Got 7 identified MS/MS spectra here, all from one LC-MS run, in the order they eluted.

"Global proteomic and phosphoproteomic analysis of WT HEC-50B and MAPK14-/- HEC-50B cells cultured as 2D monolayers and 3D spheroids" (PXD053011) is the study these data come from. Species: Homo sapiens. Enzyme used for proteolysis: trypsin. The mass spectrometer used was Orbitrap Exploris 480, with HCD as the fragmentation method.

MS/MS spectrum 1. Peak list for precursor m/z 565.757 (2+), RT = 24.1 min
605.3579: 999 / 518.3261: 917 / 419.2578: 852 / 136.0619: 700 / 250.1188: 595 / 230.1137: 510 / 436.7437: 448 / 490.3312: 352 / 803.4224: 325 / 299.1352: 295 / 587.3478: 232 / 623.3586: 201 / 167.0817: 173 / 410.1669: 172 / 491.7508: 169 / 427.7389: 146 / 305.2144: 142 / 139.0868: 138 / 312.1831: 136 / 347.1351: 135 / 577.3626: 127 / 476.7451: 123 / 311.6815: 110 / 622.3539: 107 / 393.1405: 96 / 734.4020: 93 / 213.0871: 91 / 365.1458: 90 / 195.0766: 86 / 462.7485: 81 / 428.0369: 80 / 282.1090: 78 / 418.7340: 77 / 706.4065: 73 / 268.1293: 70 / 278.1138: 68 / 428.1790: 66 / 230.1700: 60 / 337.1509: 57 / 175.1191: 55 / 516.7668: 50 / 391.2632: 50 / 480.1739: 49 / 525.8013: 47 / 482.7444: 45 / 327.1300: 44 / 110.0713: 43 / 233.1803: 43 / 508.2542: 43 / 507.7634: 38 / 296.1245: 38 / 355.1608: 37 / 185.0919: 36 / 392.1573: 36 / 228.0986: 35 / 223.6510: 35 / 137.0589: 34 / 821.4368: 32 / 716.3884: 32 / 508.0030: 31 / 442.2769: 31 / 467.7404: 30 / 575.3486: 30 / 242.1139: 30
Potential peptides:
- [TMTpro]-NVSES[Phospho]PN - near certain
PTMs: a TMTpro tag on the N-terminus and phosphorylation on S5
Calculated monoisotopic mass: 1129.4977 Da
Protein: Peptidyl-prolyl cis-trans isomerase G (PPIG, Q13427)
Neutral mass: 1129.499 Da
Fragment annotation:
- 605.36: b3
- 518.33: b2
- 419.26: b1
- 230.11: y2
- 490.33: a2
- 803.42: b5-H3PO4
- 299.14: y3-H3PO4
- 587.35: b3-H2O
- 305.21: cleaved tag
- 577.36: a3
- 734.40: b4
- 213.09: y2-NH3
- 706.41: a4
- 428.18: y4-H3PO4
- 516.77: parent-H3PO4²⁺
- 391.26: a1
- 716.39: b4-H2O

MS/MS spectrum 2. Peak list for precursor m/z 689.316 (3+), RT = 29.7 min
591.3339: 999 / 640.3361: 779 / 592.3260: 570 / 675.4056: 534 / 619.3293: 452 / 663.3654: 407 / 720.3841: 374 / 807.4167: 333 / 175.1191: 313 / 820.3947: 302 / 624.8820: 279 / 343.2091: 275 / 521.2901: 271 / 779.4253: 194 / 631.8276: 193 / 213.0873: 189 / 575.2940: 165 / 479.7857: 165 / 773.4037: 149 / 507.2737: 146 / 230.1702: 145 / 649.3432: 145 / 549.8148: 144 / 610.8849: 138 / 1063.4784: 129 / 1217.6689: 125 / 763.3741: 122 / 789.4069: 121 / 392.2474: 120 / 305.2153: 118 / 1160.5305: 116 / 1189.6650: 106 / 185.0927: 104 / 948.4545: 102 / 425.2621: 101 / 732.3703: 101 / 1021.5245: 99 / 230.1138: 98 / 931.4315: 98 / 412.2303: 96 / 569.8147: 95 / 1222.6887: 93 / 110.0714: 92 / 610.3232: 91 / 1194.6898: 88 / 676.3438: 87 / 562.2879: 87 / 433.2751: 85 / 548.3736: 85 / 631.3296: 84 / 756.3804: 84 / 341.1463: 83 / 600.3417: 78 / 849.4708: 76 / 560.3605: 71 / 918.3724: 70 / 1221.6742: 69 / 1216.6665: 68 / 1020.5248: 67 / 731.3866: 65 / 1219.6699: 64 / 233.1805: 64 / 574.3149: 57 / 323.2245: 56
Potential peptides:
- [TMTpro]-SEAAGSPDQGSTYS[Phospho]PAR at M+1 - near certain
PTMs: a TMTpro tag on the N-terminus and phosphorylation on S14
Calculated monoisotopic mass: 2063.9122 Da
Protein: Chloride channel CLIC-like protein 1 (CLCC1, Q96S66)
Neutral mass: 2064.926 Da (M+1 peak)
Fragment annotation:
- 592.33: b3
- 663.37: b4
- 720.38: b5
- 807.42: b6
- 175.12: y1
- 820.39: y8-H3PO4
- 343.21: y3
- 521.29: b2
- 779.43: a6
- 575.29: y5-H3PO4
- 1063.48: y10-H3PO4
- 763.37: y7-H3PO4
- 789.41: b6-H2O
- 392.25: b1
- 305.22: cleaved tag
- 1160.53: y11-H3PO4
- 948.45: y9-H3PO4
- 412.23: y4-H3PO4
- 676.34: y6-H3PO4
- 341.15: int(PDQ)
- 918.37: y8
- 574.31: b3-H2O

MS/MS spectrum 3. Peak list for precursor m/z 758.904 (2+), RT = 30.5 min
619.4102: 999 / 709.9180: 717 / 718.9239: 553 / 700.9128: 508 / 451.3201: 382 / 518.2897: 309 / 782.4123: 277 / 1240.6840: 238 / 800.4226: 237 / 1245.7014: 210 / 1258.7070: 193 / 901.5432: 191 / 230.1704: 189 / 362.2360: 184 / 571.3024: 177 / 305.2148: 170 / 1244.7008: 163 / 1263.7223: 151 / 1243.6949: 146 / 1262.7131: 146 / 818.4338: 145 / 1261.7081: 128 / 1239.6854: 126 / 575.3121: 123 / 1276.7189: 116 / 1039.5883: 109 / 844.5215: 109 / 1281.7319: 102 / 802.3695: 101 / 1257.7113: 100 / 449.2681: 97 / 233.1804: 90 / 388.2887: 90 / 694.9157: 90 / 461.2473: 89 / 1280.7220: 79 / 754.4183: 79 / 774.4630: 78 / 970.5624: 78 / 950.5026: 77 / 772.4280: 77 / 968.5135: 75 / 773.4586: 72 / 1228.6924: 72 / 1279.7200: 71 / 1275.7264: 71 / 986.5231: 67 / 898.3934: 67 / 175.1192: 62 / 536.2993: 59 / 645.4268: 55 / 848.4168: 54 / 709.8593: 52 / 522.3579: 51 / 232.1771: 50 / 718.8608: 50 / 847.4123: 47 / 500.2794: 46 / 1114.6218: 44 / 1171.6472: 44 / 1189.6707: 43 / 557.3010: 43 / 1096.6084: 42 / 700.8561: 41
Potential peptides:
- [TMTpro]-GSS[Phospho]GPQPAK[TMTpro] - near certain
PTMs: a TMTpro tag on the N-terminus, phosphorylation on S3 and a TMTpro tag on K9
Calculated monoisotopic mass: 1515.7944 Da
Protein: MICAL-like protein 1 (MICALL1, Q8N3F8)
Neutral mass: 1515.793 Da
Fragment annotation:
- 619.41: y3
- 709.92: parent-H3PO4²⁺
- 451.32: y1
- 518.29: b3-H3PO4
- 800.42: b6-H3PO4
- 901.54: y6
- 362.24: b1
- 305.21: cleaved tag
- 575.31: b4-H3PO4
- 844.52: y5
- 449.27: b2
- 970.56: y7-H3PO4
- 968.51: b8-H3PO4
- 898.39: b6
- 522.36: y2

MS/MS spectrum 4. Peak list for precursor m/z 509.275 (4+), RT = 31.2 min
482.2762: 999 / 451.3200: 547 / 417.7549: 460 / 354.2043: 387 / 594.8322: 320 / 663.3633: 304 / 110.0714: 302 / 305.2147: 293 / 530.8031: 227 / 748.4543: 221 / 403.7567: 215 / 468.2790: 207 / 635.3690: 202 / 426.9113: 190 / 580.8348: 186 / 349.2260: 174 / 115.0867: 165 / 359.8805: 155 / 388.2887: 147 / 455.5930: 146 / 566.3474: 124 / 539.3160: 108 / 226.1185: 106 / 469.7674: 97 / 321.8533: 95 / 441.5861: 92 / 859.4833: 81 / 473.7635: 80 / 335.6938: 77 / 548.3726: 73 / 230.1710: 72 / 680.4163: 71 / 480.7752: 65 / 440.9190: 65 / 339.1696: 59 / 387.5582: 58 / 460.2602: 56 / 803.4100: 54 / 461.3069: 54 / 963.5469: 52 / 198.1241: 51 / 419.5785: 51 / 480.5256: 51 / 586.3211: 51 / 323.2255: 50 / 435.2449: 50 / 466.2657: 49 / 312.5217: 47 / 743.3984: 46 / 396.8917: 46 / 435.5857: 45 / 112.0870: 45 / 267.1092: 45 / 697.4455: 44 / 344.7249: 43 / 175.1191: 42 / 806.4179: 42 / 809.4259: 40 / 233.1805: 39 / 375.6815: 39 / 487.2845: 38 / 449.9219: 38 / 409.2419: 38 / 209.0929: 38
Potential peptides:
- [TMTpro]-RVHHEPQLS[Phospho]DK[TMTpro] - near certain
PTMs: a TMTpro tag on the N-terminus, phosphorylation on S9 and a TMTpro tag on K11
Calculated monoisotopic mass: 2033.0705 Da
Protein: Calumenin (CALU, O43852)
Neutral mass: 2033.071 Da
Fragment annotation:
- 482.28: b5²⁺
- 451.32: y1
- 417.75: b4²⁺
- 354.20: b6³⁺
- 594.83: b7²⁺
- 110.07: Imm-H
- 305.21: cleaved tag
- 530.80: b6²⁺
- 748.45: y4-H3PO4
- 635.37: y3-H3PO4
- 349.23: b3²⁺
- 566.35: y2
- 226.12: int(PQ)
- 321.85: b5³⁺
- 473.76: b5-NH3²⁺
- 680.42: b3-NH3
- 963.55: b5
- 198.12: int(PQ-CO)
- 586.32: b7-NH3²⁺
- 743.40: b10-H3PO4²⁺
- 396.89: b7³⁺
- 112.09: Imm-R-NH3
- 267.11: int(HE)
- 697.45: b3
- 487.28: y6-H3PO4²⁺
- 409.24: b4-NH3²⁺

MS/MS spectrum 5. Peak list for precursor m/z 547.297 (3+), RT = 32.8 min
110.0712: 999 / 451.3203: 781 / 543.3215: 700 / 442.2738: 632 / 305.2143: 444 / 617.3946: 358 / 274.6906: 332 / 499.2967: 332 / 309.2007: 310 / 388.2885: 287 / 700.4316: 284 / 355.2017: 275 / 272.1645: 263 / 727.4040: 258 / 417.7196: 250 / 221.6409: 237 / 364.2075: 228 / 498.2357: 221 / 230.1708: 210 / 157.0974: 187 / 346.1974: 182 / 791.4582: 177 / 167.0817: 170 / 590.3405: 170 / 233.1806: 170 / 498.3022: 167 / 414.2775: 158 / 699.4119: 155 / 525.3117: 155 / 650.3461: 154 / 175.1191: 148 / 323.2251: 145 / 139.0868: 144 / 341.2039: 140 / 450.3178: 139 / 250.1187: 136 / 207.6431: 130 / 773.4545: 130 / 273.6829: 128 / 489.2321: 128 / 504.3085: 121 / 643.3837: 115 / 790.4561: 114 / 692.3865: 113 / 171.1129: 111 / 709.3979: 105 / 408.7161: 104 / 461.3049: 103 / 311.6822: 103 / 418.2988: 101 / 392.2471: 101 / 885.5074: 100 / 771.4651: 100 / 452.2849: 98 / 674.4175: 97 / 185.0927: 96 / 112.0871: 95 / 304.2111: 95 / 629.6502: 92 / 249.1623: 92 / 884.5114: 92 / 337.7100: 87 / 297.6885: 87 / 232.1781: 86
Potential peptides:
- [TMTpro]-HTPSPTS[Phospho]PK[TMTpro] - near certain
PTMs: a TMTpro tag on the N-terminus, phosphorylation on S7 and a TMTpro tag on K9
Calculated monoisotopic mass: 1638.8628 Da
Protein: Adenylyl cyclase-associated protein 2 (CAP2, P40123)
Neutral mass: 1638.869 Da
Fragment annotation:
- 110.07: Imm-H
- 451.32: y1
- 543.32: b2
- 442.27: b1
- 305.21: cleaved tag
- 617.39: y3-H3PO4
- 274.69: y2²⁺
- 309.20: y3-H3PO4²⁺
- 355.20: b4-H2O²⁺
- 272.16: b2²⁺
- 727.40: b4
- 221.64: b1²⁺
- 364.21: b4²⁺
- 157.10: int(PS-CO)
- 167.08: int(PS-H2O)
- 414.28: a1
- 699.41: a4
- 525.31: b2-H2O
- 709.40: b4-H2O
- 408.72: y4²⁺
- 311.68: b3-H2O²⁺
- 185.09: int(PS)

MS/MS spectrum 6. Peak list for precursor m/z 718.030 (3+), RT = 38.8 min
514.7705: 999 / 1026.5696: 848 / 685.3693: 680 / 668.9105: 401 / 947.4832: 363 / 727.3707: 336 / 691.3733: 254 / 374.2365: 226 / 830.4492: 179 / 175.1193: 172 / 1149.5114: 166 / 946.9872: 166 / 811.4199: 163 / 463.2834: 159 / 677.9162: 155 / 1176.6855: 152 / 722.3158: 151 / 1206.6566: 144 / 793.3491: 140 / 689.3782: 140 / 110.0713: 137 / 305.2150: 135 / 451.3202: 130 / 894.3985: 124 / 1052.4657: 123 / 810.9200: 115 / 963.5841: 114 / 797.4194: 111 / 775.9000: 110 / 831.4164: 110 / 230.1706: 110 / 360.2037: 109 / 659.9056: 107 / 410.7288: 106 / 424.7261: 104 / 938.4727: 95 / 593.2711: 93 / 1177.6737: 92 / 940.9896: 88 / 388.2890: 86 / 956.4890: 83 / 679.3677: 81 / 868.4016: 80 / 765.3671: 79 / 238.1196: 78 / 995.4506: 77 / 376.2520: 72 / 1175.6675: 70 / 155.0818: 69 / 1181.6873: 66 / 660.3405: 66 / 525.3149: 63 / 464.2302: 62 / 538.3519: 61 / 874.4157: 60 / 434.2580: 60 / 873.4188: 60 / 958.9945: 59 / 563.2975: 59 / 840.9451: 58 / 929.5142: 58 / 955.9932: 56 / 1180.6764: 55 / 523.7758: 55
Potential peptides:
- [TMTpro]-EEREPT[Phospho]PVLGSGAAAAGR - near certain
PTMs: a TMTpro tag on the N-terminus and phosphorylation on T6
Calculated monoisotopic mass: 2151.0646 Da
Protein: Lamina-associated polypeptide 2, isoform alpha (TMPO, P42166)
Neutral mass: 2151.068 Da
Fragment annotation:
- 514.77: b6-H3PO4²⁺
- 1026.57: y12
- 685.37: parent-H3PO4³⁺
- 830.45: y10
- 175.12: y1
- 811.42: y17-H3PO4²⁺ M+1
- 1206.66: y14-H3PO4
- 305.22: cleaved tag
- 810.92: y17-H3PO4²⁺
- 831.42: b4-NH3
- 360.20: b3²⁺
- 424.73: b4²⁺
- 660.34: y8
- 434.26: b1
- 563.30: b2
- 840.95: b14-H3PO4²⁺
- 929.51: y11

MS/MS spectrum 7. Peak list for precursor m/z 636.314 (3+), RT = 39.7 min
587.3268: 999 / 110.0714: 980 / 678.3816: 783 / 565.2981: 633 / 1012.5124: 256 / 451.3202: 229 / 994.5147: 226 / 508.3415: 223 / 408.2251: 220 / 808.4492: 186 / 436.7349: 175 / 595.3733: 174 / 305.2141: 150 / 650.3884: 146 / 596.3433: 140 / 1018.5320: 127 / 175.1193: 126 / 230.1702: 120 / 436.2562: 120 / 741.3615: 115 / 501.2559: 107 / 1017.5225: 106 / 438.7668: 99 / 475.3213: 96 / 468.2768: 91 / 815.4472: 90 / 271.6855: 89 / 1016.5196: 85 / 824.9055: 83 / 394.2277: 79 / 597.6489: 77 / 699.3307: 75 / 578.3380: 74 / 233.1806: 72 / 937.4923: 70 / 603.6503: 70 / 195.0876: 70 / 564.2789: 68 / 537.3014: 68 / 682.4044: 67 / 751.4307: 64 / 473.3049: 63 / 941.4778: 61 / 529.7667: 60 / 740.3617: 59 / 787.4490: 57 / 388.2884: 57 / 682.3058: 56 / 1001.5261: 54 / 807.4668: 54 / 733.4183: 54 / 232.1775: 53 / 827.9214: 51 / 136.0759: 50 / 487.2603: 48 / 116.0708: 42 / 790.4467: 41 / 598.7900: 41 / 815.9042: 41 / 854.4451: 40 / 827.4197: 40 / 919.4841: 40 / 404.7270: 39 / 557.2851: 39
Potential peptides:
- [TMTpro]-MELHGEGS[Phospho]SSGK[TMTpro] - near certain
PTMs: a TMTpro tag on the N-terminus, phosphorylation on S8 and a TMTpro tag on K12
Calculated monoisotopic mass: 1905.9153 Da
Protein: Small ribosomal subunit protein eS1 (RPS3A, P61247)
Neutral mass: 1905.920 Da
Fragment annotation:
- 110.07: Imm-H
- 678.38: b3
- 565.30: b2
- 451.32: y1
- 994.51: y8-H3PO4
- 508.34: y2
- 408.23: b4²⁺
- 808.45: y6-H3PO4
- 436.73: b5²⁺
- 595.37: y3
- 305.21: cleaved tag
- 650.39: a3
- 436.26: b1
- 501.26: b6²⁺
- 815.45: b4
- 937.49: y7-H3PO4
- 603.65: parent-H3PO4³⁺
- 195.09: int(HG)
- 564.28: b8-H3PO4²⁺
- 537.30: a2
- 682.40: y4
- 751.43: y5-H3PO4
- 529.77: b7²⁺
- 787.45: a4
- 854.45: b5-H2O
- 404.73: y6-H3PO4²⁺